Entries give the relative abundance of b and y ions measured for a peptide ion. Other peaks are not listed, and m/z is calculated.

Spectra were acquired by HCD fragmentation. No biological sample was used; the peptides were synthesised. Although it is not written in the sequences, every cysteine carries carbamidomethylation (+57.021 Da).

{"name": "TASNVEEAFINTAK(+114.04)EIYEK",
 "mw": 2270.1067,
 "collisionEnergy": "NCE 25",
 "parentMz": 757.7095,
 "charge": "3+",
 "peaks": [[1469.763, 8, "y11"], [1322.695, 15, "y10"], [1209.611, 44, "y9"], [1095.568, 19, "y8"], [1085.537, 9, "y18^2"], [1050.018, 100, "y17^2"], [1006.502, 29, "y16^2"], [998.487, 10, "b17^2"], [994.520, 27, "y7"], [949.481, 49, "y15^2"], [923.483, 21, "y6"], [899.947, 83, "y14^2"], [835.425, 32, "y13^2"], [802.358, 7, "b8"], [770.904, 18, "y12^2"], [735.385, 18, "y11^2"], [661.851, 12, "y10^2"], [605.309, 9, "y9^2"], [552.303, 10, "y4"], [548.288, 11, "y8^2"], [473.235, 16, "b5"], [462.245, 4, "y6^2"], [439.219, 22, "y3"], [374.167, 6, "b4"], [276.155, 12, "y2"], [260.124, 10, "b3"], [173.092, 58, "b2"], [147.113, 15, "y1"]]}

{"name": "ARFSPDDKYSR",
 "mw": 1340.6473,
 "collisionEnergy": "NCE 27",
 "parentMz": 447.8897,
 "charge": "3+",
 "peaks": [[789.353, 32, "b7"], [783.363, 7, "y6"], [674.326, 93, "b6"], [668.336, 11, "y5"], [553.309, 12, "y4"], [540.759, 4, "b9^2"], [484.228, 2, "y8^2"], [462.246, 33, "b4"], [440.712, 11, "y7^2"], [425.214, 100, "y3"], [375.214, 2, "b3"], [337.666, 2, "b6^2"], [334.672, 96, "y5^2"], [277.158, 23, "y4^2"], [262.151, 16, "y2"], [228.146, 4, "b2"], [175.119, 7, "y1"]]}

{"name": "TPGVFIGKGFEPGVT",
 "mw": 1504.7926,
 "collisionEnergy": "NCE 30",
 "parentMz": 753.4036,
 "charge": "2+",
 "peaks": [[1307.699, 6, "y13"], [1287.673, 6, "b13"], [1250.678, 2, "y12"], [1151.609, 25, "y11"], [1133.599, 35, "b11"], [1004.541, 23, "y10"], [891.457, 22, "y9"], [857.488, 5, "b9"], [834.436, 4, "y8"], [800.466, 5, "b8"], [702.880, 5, "y14^2"], [693.874, 19, "b14^2"], [672.372, 4, "b7"], [654.353, 3, "y13^2"], [644.340, 19, "b13^2"], [615.830, 4, "b12^2"], [615.350, 20, "b6"], [567.303, 4, "b11^2"], [502.782, 1, "b10^2"], [502.266, 22, "b5"], [373.208, 100, "y4"], [355.198, 53, "b4"], [276.155, 3, "y3"], [256.129, 54, "b3"], [219.134, 13, "y2"], [199.108, 26, "b2"], [120.066, 7, "y1"]]}

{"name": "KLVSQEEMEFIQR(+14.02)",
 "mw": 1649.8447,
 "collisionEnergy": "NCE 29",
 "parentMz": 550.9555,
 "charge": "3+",
 "peaks": [[1221.582, 7, "b10"], [1095.514, 4, "y8"], [1074.514, 25, "b9"], [966.471, 9, "y7"], [945.471, 26, "b8"], [837.429, 40, "y6"], [814.430, 57, "b7"], [706.388, 64, "y5"], [685.388, 26, "b6"], [577.346, 100, "y4"], [556.345, 13, "b5"], [430.277, 49, "y3"], [419.218, 2, "y6^2"], [407.719, 2, "b7^2"], [343.198, 2, "b6^2"], [341.255, 19, "b3"], [317.193, 46, "y2"], [289.176, 10, "y4^2"], [242.186, 4, "b2"], [215.642, 6, "y3^2"], [189.135, 16, "y1"]]}

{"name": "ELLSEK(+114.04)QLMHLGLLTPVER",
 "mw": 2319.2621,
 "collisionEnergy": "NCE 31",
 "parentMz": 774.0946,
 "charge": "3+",
 "peaks": [[1378.787, 3, "y12"], [1265.703, 6, "y11"], [1134.663, 14, "y10"], [1039.575, 39, "y17^2"], [997.604, 22, "y9"], [983.033, 100, "y16^2"], [939.517, 25, "y15^2"], [884.520, 58, "y8"], [874.996, 27, "y14^2"], [827.499, 13, "y7"], [814.430, 2, "b6"], [753.927, 13, "y13^2"], [747.393, 4, "b12^2"], [714.414, 26, "y6"], [689.897, 8, "y12^2"], [662.340, 2, "b10^2"], [633.355, 9, "y11^2"], [601.330, 30, "y5"], [572.293, 3, "b5"], [567.835, 17, "y10^2"], [500.283, 30, "y4"], [443.250, 1, "b4"], [356.218, 8, "b3"], [250.645, 2, "y4^2"], [243.134, 50, "b2"], [175.119, 11, "y1"]]}

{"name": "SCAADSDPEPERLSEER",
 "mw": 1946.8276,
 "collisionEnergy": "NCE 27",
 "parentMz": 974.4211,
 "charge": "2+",
 "peaks": [[1773.723, 1, "b16"], [1644.681, 2, "b15"], [1241.612, 7, "y10"], [1015.517, 2, "y8"], [933.325, 1, "b9"], [850.890, 1, "y15^2"], [722.339, 18, "y12^2"], [707.230, 6, "b7"], [621.310, 100, "y10^2"], [508.262, 2, "y8^2"], [319.107, 1, "b3"], [304.162, 5, "y2"], [175.119, 2, "y1"]]}

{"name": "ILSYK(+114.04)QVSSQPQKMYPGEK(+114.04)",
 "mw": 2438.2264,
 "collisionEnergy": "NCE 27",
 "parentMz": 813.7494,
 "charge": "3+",
 "peaks": [[1493.705, 7, "y12"], [1248.658, 7, "b10"], [1191.583, 44, "y9"], [1163.578, 8, "y18^2"], [1107.036, 55, "y17^2"], [1063.520, 17, "y16^2"], [981.989, 15, "y15^2"], [966.471, 11, "y7"], [948.488, 13, "b15^2"], [946.536, 9, "b7"], [860.920, 8, "y14^2"], [747.356, 6, "y12^2"], [707.336, 13, "y5"], [596.295, 24, "y9^2"], [544.273, 100, "y4"], [447.220, 6, "y3"], [314.207, 8, "b3"], [261.156, 36, "y1"], [227.175, 35, "b2"]]}

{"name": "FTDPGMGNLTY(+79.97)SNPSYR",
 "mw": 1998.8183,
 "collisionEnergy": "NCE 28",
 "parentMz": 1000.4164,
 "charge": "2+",
 "peaks": [[1539.630, 4, "y13"], [1482.608, 4, "y12"], [1351.568, 33, "y11"], [1294.546, 8, "y10"], [1277.491, 3, "b11"], [1180.503, 17, "y9"], [1067.419, 32, "y8"], [1034.461, 1, "b10"], [966.372, 13, "y7"], [933.413, 4, "b9"], [876.358, 10, "y15^2"], [820.329, 3, "b8"], [818.845, 100, "y14^2"], [723.342, 13, "y6"], [706.286, 4, "b7"], [649.265, 9, "b6"], [636.310, 7, "y5"], [522.267, 24, "y4"], [518.225, 5, "b5"], [425.214, 2, "y3"], [364.150, 4, "b3"], [338.182, 4, "y2"], [249.123, 1, "b2"], [175.119, 5, "y1"]]}

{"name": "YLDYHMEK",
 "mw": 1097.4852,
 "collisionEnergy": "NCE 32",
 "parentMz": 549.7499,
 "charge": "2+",
 "peaks": [[952.387, 3, "b7"], [935.429, 32, "y7"], [823.344, 29, "b6"], [822.345, 100, "y6"], [707.318, 28, "y5"], [692.304, 3, "b5"], [544.255, 20, "y4"], [468.218, 13, "y7^2"], [412.176, 1, "b6^2"], [411.676, 4, "y6^2"], [407.196, 16, "y3"], [392.182, 10, "b3"], [354.163, 3, "y5^2"], [277.155, 18, "b2"], [276.155, 4, "y2"], [147.113, 10, "y1"]]}

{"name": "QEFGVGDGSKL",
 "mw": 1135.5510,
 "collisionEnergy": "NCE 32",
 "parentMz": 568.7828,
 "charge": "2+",
 "peaks": [[1008.500, 6, "y10"], [879.457, 47, "y9"], [877.369, 1, "b9"], [732.389, 49, "y8"], [675.367, 18, "y7"], [576.299, 100, "y6"], [561.267, 1, "b5"], [519.277, 9, "y5"], [503.235, 15, "b10^2"], [462.198, 2, "b4"], [440.232, 6, "y9^2"], [405.177, 7, "b3"], [404.250, 33, "y4"], [347.229, 5, "y3"], [338.187, 2, "y7^2"], [260.197, 20, "y2"], [258.108, 26, "b2"], [132.102, 6, "y1"]]}

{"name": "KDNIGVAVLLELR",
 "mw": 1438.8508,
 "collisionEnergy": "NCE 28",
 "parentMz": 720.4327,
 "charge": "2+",
 "peaks": [[1311.763, 20, "y12"], [1265.746, 2, "b12"], [1196.736, 16, "y11"], [1152.662, 10, "b11"], [1082.693, 12, "y10"], [1023.620, 4, "b10"], [969.609, 100, "y9"], [912.588, 19, "y8"], [910.536, 5, "b9"], [813.519, 58, "y7"], [797.452, 9, "b8"], [742.482, 22, "y6"], [698.383, 10, "b7"], [643.414, 19, "y5"], [627.346, 23, "b6"], [530.330, 10, "y4"], [528.278, 8, "b5"], [471.256, 28, "b4"], [455.771, 1, "b9^2"], [417.246, 8, "y3"], [358.172, 10, "b3"], [288.203, 36, "y2"], [244.129, 17, "b2"], [175.119, 12, "y1"]]}